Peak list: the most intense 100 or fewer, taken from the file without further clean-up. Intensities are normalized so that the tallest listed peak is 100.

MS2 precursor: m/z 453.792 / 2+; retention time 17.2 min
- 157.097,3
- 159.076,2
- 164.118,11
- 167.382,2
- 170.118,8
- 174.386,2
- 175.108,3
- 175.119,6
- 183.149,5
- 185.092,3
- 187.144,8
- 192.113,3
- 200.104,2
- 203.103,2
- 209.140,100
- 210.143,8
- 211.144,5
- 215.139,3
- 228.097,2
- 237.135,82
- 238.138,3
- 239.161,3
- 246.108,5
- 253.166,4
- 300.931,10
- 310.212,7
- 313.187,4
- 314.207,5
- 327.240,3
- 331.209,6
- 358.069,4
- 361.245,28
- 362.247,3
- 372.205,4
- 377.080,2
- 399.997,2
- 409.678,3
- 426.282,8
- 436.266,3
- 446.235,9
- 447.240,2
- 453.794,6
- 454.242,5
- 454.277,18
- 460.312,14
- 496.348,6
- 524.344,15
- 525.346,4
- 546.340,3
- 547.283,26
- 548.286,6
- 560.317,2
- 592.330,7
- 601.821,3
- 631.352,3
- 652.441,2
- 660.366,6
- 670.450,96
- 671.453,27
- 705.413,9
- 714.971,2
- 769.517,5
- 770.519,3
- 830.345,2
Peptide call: HVPIVK(+86.04)K
Reliability: medium, 80%
Alternative assignments: HVPIVKK(+86.04), very low, 10%
Too few site-determining ions to place the modification firmly.
Observed mass: 905.569 Da
Fragment matches (first sequence): 183.149 internal PI-CO, 209.140 a2, 210.143 a2 isotope, 211.144 internal PI, 237.135 b2, 238.138 b2 isotope, 310.212 internal VPI, 314.207 internal VK(+86.04), 361.245 y2, 362.247 y2 isotope, 453.794 precursor^2+, 460.312 y3, 524.344 internal PIVK(+86.04), 525.346 internal PIVK(+86.04) isotope, 546.340 b5, 670.450 y5, 671.453 y5 isotope, 769.517 y6, 770.519 y6 isotope

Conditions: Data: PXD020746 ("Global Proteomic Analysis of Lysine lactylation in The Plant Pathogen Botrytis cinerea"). Sample conditions: organism: Botrytis cinerea; strain: B05.10; material: mycelium; genotype: wild type; medium: YEPD; extract: anti-lactyllysine enriched tryptic peptides. Protease: trypsin. Note that the data were acquired on Q Exactive HF with HCD fragmentation.